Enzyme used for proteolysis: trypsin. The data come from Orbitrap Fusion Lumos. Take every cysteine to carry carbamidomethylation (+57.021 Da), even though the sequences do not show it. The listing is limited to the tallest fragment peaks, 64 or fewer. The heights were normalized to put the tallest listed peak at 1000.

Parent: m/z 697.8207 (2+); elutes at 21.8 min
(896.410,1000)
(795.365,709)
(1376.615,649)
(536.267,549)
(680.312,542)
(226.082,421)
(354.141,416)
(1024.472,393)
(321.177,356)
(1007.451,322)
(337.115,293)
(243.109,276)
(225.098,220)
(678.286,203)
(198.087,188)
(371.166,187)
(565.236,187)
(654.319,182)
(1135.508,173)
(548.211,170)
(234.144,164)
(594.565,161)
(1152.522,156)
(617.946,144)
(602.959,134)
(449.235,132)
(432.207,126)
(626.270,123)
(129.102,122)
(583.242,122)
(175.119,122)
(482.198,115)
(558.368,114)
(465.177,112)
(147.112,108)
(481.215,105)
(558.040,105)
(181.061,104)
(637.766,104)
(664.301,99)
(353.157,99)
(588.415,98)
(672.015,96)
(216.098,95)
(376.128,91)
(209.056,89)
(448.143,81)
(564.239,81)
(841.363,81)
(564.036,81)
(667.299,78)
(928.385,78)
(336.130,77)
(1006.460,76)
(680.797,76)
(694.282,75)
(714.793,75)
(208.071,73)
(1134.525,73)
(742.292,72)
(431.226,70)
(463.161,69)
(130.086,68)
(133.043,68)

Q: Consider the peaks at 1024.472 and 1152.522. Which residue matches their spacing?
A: Gap: 128.050 | Match: glutamine (Q) | Residue mass: 128.059

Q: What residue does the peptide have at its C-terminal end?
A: That is lysine (K).

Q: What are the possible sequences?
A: QNQQTVCSQSSK - 0.98

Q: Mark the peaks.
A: y1-H2O (129.102), y1-NH3 (130.086), imm(C(cam)) (133.043), y1 (147.112), SQ-H2O internal (198.087), SQ internal (216.098), b2-H2O (225.098), b2-NH3 (226.082), y2 (234.144), b2 (243.109), y3 (321.177), b3-H2O (353.157), b3-NH3 (354.141), b3 (371.166), CSQ internal (376.128), y4-H2O (431.226), y4-NH3 (432.207), y4 (449.235), CSQS internal (463.161), b4-H2O (481.215), b4-NH3 (482.198), y5 (536.267), b5-NH3 (583.242), y6-H2O (678.286), y7 (795.365), b7-H2O (841.363), y8 (896.410), b8-H2O (928.385), y9-H2O (1006.460), y9-NH3 (1007.451), y9 (1024.472), y10-H2O (1134.525), y10-NH3 (1135.508), y10 (1152.522)

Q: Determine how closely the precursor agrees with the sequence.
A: Theoretical m/z 697.8201; mass error +0.9 ppm.